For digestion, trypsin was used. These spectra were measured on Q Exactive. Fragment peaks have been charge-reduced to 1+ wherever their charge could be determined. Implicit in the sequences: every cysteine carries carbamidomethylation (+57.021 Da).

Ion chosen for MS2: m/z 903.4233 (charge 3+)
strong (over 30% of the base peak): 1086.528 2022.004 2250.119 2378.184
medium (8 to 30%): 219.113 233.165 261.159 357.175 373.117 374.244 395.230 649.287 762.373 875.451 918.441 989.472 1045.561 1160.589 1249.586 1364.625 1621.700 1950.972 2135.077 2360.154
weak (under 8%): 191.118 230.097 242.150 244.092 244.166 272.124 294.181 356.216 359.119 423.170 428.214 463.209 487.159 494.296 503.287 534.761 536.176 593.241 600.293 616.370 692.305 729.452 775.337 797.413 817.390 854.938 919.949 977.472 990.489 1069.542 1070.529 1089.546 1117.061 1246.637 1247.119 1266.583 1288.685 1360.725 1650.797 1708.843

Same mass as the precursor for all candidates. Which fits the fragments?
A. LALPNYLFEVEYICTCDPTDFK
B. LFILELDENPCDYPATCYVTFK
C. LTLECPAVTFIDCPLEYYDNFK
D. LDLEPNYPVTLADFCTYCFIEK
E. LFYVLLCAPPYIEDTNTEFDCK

B, that is, LFILELDENPCDYPATCYVTFK. The b and y ions that match come to 1 for A, 14 for B, 1 for C, 0 for D and 1 for E.

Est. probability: 99%
Matched peaks:
mz,ion
233.165,a_2
244.092,int(EN)
261.159,b_2
294.181,y_2
356.216,int(ILE)
359.119,int(DEN)
373.117,int(PCD)
374.244,b_3
395.230,y_3
423.170,int(CYV)
487.159,int(NPCD)
494.296,y_4
503.287,int(FILE)
534.761,y_9-H2O++
536.176,int(PCDY)
593.241,int(PATCY)
616.370,b_5
692.305,int(PATCYV)
729.452,b_6
817.390,y_6
918.441,y_7
989.472,y_8
1070.529,b_9-NH3
1086.528,y_9
1249.586,y_10
1364.625,y_11
1621.700,y_13